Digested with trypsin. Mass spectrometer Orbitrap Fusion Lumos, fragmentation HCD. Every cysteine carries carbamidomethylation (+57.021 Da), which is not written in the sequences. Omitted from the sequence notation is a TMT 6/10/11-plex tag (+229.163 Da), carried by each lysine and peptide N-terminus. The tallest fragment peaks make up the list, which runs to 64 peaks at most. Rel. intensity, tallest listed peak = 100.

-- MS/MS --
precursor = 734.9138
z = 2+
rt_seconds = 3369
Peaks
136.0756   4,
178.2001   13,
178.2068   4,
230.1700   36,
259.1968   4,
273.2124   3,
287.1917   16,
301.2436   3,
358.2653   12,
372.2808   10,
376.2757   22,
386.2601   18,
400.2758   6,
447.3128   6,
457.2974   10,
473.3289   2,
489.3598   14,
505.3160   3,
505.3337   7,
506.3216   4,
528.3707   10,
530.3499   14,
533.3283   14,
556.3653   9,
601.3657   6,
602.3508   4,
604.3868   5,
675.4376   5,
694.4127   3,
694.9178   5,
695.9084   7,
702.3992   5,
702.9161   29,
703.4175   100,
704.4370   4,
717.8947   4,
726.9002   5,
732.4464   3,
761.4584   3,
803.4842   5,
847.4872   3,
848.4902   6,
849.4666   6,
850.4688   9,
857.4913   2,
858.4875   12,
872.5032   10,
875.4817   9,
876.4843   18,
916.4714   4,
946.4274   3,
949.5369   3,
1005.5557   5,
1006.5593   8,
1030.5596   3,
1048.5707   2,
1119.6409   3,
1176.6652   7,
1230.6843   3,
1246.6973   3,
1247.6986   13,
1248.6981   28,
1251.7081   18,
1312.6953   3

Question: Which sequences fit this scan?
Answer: GIGVFGDM[+15.9949]AK, probability 0.99

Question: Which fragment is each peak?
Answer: {"tag ion": 230.17, "precursor-CH4SO++": 702.92, "y1": 376.28, "b1": 287.19, "y3-CH4SO": 530.35, "y1-H2O": 358.27, "b3": 457.30, "a2": 372.28, "a4": 528.37, "b4": 556.37, "b7": 875.48, "b2": 400.28, "y6-CH4SO": 849.47, "y2": 447.31, "y5-CH4SO": 702.40, "y8-CH4SO": 1005.56, "a1": 259.20, "a7": 847.49}

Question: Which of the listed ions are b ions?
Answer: b1, b2, b3, b4 and b7.